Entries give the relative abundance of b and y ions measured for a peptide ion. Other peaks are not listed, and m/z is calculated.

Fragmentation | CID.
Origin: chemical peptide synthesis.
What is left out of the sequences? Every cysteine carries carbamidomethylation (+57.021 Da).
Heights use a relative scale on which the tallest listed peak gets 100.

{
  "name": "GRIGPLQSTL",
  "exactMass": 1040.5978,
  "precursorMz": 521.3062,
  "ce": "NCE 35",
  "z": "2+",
  "mz_array": [214.130,233.150,297.690,320.182,327.214,361.719,384.235,405.235,448.240,455.759,481.288,492.795,594.372,658.377,715.398,722.431,809.463,828.483,910.510],
  "intensity_array": [9,18,2,19,5,16,13,6,15,100,4,6,29,11,6,82,29,14,16],
  "ann": ["b2","y2","b6++","y3","b3","b7++","b4","b8++","y4","b9++","b5","y9++","b6","y6","y7","b7","b8","y8","b9"]
}

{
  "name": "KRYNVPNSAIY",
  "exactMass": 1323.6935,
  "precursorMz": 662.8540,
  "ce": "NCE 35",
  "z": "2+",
  "mz_array": [285.203,295.165,448.267,480.257,515.775,562.310,572.317,758.431,763.398,872.474,959.506,1030.543,1143.627,1196.606],
  "intensity_array": [1,4,1,2,33,5,100,1,1,3,1,10,1,2],
  "ann": ["b2","y2","b3","b8++","b9++","b4","b10++","b6","y7","b7","b8","b9","b10","y10"]
}

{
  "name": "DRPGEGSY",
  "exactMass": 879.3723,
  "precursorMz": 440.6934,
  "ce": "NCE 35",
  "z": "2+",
  "mz_array": [182.081,213.608,269.113,272.135,326.135,350.156,369.188,383.180,426.210,455.177,555.252,609.251,612.274,699.306],
  "intensity_array": [48,1,13,69,14,23,2,3,5,2,25,100,14,70],
  "ann": ["y1","b4++","y2","b2","y3","b7++","b3","y7++","b4","y4","b5","y6","b6","b7"]
}

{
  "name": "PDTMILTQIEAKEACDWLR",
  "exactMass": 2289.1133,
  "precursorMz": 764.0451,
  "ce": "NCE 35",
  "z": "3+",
  "mz_array": [288.203,314.135,445.175,474.282,475.213,539.261,558.259,574.779,589.309,639.301,671.343,695.843,735.879,749.340,810.396,820.377,866.938,900.450,908.926,923.480,949.420,989.000,1001.966,1013.534,1039.524,1058.508,1077.515,1097.038,1142.576,1148.552,1213.613,1277.594],
  "intensity_array": [1,12,8,13,4,3,11,11,3,6,10,6,4,10,53,10,100,7,6,79,12,34,1,2,71,1,3,25,2,4,2,3],
  "ann": ["y2","b3","b4","y3","y7++","y8++","b5","y9++","y4","y10++","b6","y11++","b13++","y5","y13++","y6","y14++","b8","b16++","y15++","y7","y16++","b17++","b9","y17++","b18++","y8","y18++","b10","y9","b11","y10"]
}

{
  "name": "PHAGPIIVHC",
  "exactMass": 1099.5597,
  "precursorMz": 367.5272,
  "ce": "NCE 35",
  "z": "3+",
  "mz_array": [179.048,182.092,208.092,230.619,235.119,264.634,287.161,316.107,321.176,343.703,393.237,398.213,415.176,433.731,460.230,461.767,528.260,573.314,641.344,686.398],
  "intensity_array": [2,1,6,15,4,51,39,9,1,44,5,1,94,2,11,6,100,66,4,4],
  "ann": ["y1","b4++","y3++","b5++","b2","y4++","b6++","y2","y5++","b7++","b8++","y7++","y3","y8++","b5","b9++","y4","b6","y5","b7"]
}

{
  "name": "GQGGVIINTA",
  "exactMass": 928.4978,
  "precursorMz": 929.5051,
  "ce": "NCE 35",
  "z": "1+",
  "mz_array": [399.199,418.230,512.283,531.314,625.367,630.382,687.404,739.410,744.425,840.457,872.484],
  "intensity_array": [5,1,50,25,100,1,7,46,33,96,2],
  "ann": ["b5","y4","b6","y5","b7","y6","y7","b8","y8","b9","y9"]
}

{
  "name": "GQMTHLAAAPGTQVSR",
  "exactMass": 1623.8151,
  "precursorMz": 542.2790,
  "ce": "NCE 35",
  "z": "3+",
  "mz_array": [262.151,361.219,370.181,372.704,405.700,408.222,441.219,443.741,489.278,518.256,535.801,568.779,590.326,632.809,647.347,682.343,720.375,725.859,739.356,744.400,810.393,881.430],
  "intensity_array": [3,5,1,100,4,8,99,2,9,5,1,4,3,6,6,5,5,3,3,50,7,49],
  "ann": ["y2","y3","b7++","y7++","b8++","y8++","b9++","y9++","y4","b11++","y11++","b12++","y5","b13++","y6","b14++","y14++","b15++","b7","y7","b8","b9"]
}

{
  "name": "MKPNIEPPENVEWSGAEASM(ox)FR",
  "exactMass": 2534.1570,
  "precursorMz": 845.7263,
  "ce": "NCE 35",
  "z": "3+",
  "mz_array": [260.143,314.150,322.187,357.195,405.713,454.239,469.223,471.238,486.216,556.255,575.782,579.256,584.323,625.316,627.292,643.777,689.837,693.311,713.365,750.333,756.334,782.877,810.418,814.854,826.393,827.372,854.904,863.380,884.393,890.422,907.471,911.907,954.943,971.425,976.428,990.462,1032.970,1033.978,1036.513,1107.496,1138.518,1150.556,1157.504,1181.030,1202.566,1249.625,1286.547,1378.667,1385.615,1499.658,1564.746],
  "intensity_array": [4,2,9,2,3,16,14,1,4,48,3,22,9,12,49,4,30,3,47,3,55,53,5,7,56,53,5,2,88,36,6,100,55,77,8,57,2,9,7,26,38,5,37,14,2,9,16,19,1,1,3],
  "ann": ["b2","y5++","y2","b3","b7++","b8++","y3","b4","y9++","y4","b10++","y10++","b5","b11++","y5","y11++","b12++","y12++","b6","y13++","y6","b13++","b7","y14++","b14++","y7","b15++","y15++","y8","b16++","b8","y16++","b17++","y9","y17++","b18++","y18++","b19++","b9","b20++","y20++","b10","y10","b21++","y21++","b11","y11","b12","y12","y13","b13"]
}

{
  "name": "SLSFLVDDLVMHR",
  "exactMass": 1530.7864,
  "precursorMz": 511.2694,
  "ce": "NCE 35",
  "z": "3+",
  "mz_array": [201.123,288.155,328.189,385.703,443.218,492.750,549.292,622.826,666.342],
  "intensity_array": [13,1,1,1,4,9,7,16,100],
  "ann": ["b2","b3","y5++","y6++","y3","y8++","y9++","y10++","y11++"]
}

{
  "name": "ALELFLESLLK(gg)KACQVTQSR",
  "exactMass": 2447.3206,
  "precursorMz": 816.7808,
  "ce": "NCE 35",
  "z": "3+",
  "mz_array": [262.151,295.666,314.171,359.696,390.210,427.255,439.711,475.230,491.257,539.277,574.324,590.326,660.346,686.398,687.408,716.888,718.384,750.445,773.430,785.964,865.979,878.415,881.467,903.482,930.008,938.009,949.452,1011.544,1016.566,1030.066,1068.086,1077.547,1094.096,1129.650,1132.607,1137.612,1189.149,1319.685,1371.788,1432.769,1499.883,1570.920],
  "intensity_array": [3,1,14,2,10,11,5,3,29,4,13,23,35,7,20,43,42,14,33,23,9,45,56,8,13,28,20,100,10,5,55,2,7,21,54,3,2,2,6,1,1,2],
  "ann": ["y2","y5++","b3","y6++","y3","b4","y7++","y8++","y4","y9++","b5","y5","y10++","b11++","b6","y11++","y6","b12++","y12++","b13++","b14++","y7","y14++","b8","b15++","y15++","y8","y16++","b9","b17++","y17++","y9","b18++","b10","y18++","b19++","y19++","y10","b11","y11","b12","b13"]
}

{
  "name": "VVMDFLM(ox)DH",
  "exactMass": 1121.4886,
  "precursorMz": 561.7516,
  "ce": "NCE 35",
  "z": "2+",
  "mz_array": [199.144,330.185,397.163,418.139,445.212,462.683,512.217,531.223,592.280,678.292,705.364,793.319,852.399,924.359,967.426,1023.427],
  "intensity_array": [20,5,1,11,7,33,7,14,7,12,6,26,2,100,1,2],
  "ann": ["b2","b3","y6++","y3","b4","y7++","y8++","y4","b5","y5","b6","y6","b7","y7","b8","y8"]
}